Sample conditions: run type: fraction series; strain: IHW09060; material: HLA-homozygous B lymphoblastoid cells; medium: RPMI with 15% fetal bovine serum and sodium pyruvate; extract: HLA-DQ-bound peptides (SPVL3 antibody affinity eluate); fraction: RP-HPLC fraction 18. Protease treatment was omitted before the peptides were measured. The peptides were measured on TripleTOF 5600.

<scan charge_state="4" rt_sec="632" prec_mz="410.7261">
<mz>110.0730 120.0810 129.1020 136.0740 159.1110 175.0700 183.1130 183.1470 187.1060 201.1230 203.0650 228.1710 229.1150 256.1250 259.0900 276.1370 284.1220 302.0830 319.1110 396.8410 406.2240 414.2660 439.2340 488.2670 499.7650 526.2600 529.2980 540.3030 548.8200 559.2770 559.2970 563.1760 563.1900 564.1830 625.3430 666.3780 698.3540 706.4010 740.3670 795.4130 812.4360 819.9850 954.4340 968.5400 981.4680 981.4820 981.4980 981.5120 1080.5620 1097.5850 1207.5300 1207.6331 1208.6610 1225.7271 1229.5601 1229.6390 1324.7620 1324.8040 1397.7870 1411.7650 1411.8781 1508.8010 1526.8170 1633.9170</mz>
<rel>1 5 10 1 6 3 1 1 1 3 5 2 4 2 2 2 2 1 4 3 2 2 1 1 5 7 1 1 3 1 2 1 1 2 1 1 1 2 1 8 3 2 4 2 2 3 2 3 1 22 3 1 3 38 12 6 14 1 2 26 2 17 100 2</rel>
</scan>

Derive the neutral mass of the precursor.
1638.875 Da. Working: subtract the proton mass 1.00728 from the m/z, then multiply by 4.

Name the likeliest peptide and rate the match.
IDSVKVWPRRPTGE
How sure: 99%
Alternatives: none in contention

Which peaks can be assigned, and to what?
mz,ion
159.1110,internal SV-28
175.0700,internal DS-28
187.1060,internal SV
201.1230,a2
203.0650,internal DS
228.1710,internal VK
229.1150,b2
256.1250,internal PTG
406.2240,parent-18^4+
414.2660,internal SVKV
499.7650,y8^2+
540.3030,y9-18^2+
559.2770,y5
625.3430,b6-17
698.3540,y6-17
706.4010,y12^2+
795.4130,y7-17
812.4360,y7
981.4980,y8-17
1080.5620,y9-17
1097.5850,y9
1207.6331,y10-18
1208.6610,y10-17
1225.7271,y10
1324.7620,y11
1411.7650,y12
1508.8010,y13-18
1526.8170,y13

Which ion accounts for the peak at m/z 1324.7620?
Assignment for m/z 1324.7620: y11, i.e. the last 11 residues (VKVWPRRPTGE), charge 1+.

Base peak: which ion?
The ion at m/z 1526.8170 is y13, corresponding to the last 13 residues (DSVKVWPRRPTGE), charge 1+.

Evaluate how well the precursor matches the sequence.
We calculate m/z 410.7283, so the error is -5.4 ppm.

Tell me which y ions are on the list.
y5, y7, y8, y9, y10, y11, y12 and y13.